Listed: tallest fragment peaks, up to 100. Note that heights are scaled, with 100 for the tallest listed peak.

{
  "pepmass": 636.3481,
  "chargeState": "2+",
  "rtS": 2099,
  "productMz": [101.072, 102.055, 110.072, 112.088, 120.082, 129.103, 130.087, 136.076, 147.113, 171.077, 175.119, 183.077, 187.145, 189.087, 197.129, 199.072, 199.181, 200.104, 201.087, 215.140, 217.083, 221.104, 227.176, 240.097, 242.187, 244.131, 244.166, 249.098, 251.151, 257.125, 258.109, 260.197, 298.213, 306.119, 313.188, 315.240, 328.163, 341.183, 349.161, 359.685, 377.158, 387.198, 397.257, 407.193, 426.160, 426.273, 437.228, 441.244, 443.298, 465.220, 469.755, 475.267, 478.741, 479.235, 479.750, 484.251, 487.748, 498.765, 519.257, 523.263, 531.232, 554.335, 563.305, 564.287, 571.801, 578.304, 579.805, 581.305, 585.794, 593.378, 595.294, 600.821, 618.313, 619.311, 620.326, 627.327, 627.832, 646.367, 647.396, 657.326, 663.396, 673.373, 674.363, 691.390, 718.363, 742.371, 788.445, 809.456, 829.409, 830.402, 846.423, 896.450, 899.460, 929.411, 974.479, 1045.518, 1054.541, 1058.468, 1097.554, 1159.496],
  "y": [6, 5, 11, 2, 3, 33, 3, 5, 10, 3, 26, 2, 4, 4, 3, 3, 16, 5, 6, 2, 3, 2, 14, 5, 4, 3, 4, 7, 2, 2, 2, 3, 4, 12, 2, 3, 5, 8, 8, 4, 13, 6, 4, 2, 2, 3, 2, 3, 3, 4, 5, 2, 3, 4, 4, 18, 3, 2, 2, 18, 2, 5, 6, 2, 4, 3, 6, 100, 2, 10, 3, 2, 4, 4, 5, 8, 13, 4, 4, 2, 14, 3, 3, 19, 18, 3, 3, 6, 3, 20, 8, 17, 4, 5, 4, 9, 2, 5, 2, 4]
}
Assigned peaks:
* 175.12 = y1
* 387.20 = y3
* 484.25 = y4
* 581.31 = y5
* 718.36 = y6
* 359.69 = y6 2+
* 846.42 = y7
* 974.48 = y8
* 487.75 = y8 2+
* 1045.52 = y9
* 523.26 = y9 2+
* 579.81 = y10 2+
* 227.18 = b2
* 298.21 = b3
* 426.27 = b4
* 554.34 = b5
* 691.39 = b6
* 788.45 = b7
* 478.74 = y8-H2O 2+
* 479.24 = y8-NH3 2+
* 673.37 = b6-H2O
* 674.36 = b6-NH3
* 199.18 = a2
* 663.40 = a6
* 627.83 = p-NH3 2+
* 200.10 = internal AQ
* 257.13 = internal QQ
* 313.19 = internal LAQ
* 328.16 = internal AQQ
* 407.19 = internal PPPD
* 441.24 = internal LAQQ
* 465.22 = internal AQQH
* 101.07 = imm Q
* 110.07 = imm H
* 112.09 = imm R-NH3
Possible peptides:
1. LLAQQHPPPDR (99%)
Elemental formula: C56H90N18O16; Calculated mass: 1270.6782 Da; Explained intensity: 53%; Bond coverage: 9 of 10; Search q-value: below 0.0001; Precursor neutral mass: 1270.682 Da; Stretches of unproven order: P9-D10

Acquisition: The study covers Homo sapiens and Mus musculus. Peptides were generated by digestion with trypsin. The spectra were recorded on Q Exactive.